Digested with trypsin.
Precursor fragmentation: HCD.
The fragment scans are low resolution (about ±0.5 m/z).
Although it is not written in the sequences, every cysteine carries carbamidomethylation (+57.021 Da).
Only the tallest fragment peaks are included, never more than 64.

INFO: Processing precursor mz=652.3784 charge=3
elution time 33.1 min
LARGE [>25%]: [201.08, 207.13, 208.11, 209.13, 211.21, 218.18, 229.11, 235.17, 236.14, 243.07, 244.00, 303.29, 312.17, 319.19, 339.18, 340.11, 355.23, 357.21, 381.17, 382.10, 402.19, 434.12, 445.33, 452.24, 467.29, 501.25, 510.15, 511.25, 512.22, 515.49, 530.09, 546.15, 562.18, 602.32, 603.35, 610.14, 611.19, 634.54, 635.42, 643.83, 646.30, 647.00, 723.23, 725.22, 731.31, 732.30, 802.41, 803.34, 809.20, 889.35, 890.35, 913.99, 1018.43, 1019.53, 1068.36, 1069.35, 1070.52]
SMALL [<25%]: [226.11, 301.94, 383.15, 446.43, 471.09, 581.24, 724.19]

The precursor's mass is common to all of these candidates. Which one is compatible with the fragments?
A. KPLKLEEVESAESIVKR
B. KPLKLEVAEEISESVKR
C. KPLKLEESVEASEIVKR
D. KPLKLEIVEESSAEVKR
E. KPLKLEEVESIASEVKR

A
Matches (b and y ions) = 17 for A, 8 for B, 11 for C, 10 for D and 13 for E.

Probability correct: 0.99
Interpreted peaks:
226.11  b2
303.29  y2
339.18  b3
355.23  b6^2
402.19  y3
445.33  y8^2
467.29  b4
501.25  y9-NH3^2 or y9-H2O^2
510.15  y9^2
602.32  y5
646.30  precursor-H2O^3
731.31  y6
802.41  y7
803.34  y7 13C
809.20  y14^2
889.35  y8
890.35  y8 13C
913.99  y16^2
1018.43  y9
1019.53  y9 13C